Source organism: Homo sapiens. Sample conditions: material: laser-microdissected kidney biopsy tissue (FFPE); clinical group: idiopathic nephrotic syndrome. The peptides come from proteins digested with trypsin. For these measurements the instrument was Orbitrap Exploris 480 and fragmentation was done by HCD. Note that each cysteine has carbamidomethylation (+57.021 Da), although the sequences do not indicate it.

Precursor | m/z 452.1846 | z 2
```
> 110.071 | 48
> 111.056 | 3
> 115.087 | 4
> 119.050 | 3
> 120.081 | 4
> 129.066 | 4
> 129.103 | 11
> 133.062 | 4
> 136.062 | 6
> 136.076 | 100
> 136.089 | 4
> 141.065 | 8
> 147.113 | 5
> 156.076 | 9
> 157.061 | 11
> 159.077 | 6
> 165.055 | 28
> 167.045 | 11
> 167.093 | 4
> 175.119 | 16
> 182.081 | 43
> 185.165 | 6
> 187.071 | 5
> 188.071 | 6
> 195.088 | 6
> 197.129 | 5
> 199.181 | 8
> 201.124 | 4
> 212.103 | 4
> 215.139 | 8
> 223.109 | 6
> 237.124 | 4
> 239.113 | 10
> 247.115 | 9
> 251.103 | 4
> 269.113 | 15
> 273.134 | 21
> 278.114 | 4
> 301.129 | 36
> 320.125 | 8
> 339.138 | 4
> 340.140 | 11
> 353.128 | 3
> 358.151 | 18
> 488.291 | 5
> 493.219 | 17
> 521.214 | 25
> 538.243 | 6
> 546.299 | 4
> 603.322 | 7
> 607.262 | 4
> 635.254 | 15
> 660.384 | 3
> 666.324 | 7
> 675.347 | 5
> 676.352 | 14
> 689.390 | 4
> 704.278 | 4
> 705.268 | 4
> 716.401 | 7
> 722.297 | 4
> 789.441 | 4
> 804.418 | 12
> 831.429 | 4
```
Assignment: HYGYNSY
How sure: near certain
Formula: C42H50N10O13
Precursor error: -1.4 ppm
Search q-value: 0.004
Species: Homo sapiens
Order taken from the database: H1-Y2
Explained peaks: 182.081 -> y1; 269.113 -> y2; 301.129 -> b2; 358.151 -> b3; 521.214 -> b4; 635.254 -> b5; 251.103 -> y2-H2O; 340.140 -> b3-H2O; 704.278 -> b6-H2O; 705.268 -> b6-NH3; 273.134 -> a2; 493.219 -> a4; 607.262 -> a5; 278.114 -> int(YN); 110.071 -> imm H; 136.076 -> imm Y